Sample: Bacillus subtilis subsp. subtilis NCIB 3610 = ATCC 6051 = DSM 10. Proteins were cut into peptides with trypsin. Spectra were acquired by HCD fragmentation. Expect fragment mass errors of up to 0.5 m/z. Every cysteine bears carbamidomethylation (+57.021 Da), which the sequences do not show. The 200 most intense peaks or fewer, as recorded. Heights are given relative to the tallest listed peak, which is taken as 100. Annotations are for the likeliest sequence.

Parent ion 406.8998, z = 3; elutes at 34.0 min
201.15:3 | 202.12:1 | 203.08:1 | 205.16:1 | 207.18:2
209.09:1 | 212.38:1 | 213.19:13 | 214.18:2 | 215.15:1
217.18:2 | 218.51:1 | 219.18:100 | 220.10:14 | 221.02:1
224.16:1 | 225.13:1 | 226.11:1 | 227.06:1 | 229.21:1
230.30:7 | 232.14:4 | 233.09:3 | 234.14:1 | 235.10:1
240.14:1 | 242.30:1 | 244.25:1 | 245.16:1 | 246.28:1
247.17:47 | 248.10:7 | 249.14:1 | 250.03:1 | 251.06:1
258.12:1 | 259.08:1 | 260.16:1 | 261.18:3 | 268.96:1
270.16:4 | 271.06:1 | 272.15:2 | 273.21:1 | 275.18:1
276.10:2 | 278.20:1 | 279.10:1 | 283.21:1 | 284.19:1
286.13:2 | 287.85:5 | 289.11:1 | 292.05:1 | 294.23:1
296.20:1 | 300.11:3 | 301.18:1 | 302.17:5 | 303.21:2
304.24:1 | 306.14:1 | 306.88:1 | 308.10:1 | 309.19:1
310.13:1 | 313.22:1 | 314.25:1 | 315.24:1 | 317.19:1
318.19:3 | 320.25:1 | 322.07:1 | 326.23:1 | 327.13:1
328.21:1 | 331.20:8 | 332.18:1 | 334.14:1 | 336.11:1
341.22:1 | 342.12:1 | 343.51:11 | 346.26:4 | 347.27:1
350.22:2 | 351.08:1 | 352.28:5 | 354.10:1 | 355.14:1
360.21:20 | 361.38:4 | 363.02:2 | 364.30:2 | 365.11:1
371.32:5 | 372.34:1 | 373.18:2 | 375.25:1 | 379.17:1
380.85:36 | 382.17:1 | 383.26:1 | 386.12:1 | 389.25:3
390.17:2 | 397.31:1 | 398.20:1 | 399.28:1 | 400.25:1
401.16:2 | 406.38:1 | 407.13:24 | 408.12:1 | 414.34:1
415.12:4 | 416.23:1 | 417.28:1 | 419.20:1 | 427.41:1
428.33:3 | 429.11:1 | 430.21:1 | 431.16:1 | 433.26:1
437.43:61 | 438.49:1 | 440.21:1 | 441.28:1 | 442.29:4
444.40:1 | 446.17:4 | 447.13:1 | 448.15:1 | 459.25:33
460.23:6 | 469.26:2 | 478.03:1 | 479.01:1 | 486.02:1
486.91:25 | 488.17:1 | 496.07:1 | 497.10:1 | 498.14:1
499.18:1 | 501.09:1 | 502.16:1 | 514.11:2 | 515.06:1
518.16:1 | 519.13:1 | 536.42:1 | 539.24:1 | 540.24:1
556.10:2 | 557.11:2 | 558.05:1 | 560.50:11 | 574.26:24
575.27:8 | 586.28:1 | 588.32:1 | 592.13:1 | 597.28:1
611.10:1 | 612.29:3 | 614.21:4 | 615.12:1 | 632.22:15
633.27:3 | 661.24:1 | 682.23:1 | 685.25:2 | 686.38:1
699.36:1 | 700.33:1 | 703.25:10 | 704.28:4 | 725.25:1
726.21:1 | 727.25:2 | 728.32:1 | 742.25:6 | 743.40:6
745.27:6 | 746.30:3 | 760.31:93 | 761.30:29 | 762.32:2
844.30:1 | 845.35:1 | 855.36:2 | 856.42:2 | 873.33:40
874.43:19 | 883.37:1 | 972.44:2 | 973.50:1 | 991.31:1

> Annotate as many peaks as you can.
360.21,y3 +GRK
574.26,y5 +DV
287.85,y5^2
703.25,y6 +E
352.28,y6^2
873.33,y8 +LG
437.43,y8^2
486.91,y9^2 +V
560.50,y10^2 +F
247.17,b2 +VF
346.26,b3 +V
856.42,y8-NH3
219.18,a2
318.19,a3
380.85,y7^2 or b7^2
459.25,y4 or b4
760.31,y7 or b7
361.38,y3 isotope
575.27,y5 isotope
704.28,y6 isotope
874.43,y8 isotope

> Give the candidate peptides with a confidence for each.
VFVLGEDVGRK
Assignment confidence: high
Close rivals: none

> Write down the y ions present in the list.
y3, y5, y6, y8, y9 and y10.